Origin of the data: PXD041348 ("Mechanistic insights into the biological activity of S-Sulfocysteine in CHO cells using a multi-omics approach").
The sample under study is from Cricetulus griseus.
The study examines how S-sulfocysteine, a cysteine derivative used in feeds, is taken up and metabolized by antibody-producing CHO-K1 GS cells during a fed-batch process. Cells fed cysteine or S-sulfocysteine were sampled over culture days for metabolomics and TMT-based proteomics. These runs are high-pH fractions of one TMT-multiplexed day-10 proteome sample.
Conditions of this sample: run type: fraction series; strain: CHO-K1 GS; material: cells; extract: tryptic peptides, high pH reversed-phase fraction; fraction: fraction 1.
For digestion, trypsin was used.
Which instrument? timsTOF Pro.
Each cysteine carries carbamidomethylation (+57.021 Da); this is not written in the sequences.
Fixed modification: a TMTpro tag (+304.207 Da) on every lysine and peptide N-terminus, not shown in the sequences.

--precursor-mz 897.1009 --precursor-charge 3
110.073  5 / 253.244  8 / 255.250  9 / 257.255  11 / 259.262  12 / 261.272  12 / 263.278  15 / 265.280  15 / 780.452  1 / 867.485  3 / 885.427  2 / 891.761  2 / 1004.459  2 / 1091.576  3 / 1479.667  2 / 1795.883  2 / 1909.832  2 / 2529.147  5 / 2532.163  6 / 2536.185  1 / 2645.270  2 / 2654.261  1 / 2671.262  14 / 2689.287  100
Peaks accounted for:
2689.287	precursor
110.073	imm. H
1091.576	y7
867.485	y5
1909.832	b15
780.452	y4
First choice: LSTTECVDDSGESHSNNTK (60%)
Precursor neutral mass: 2688.281 Da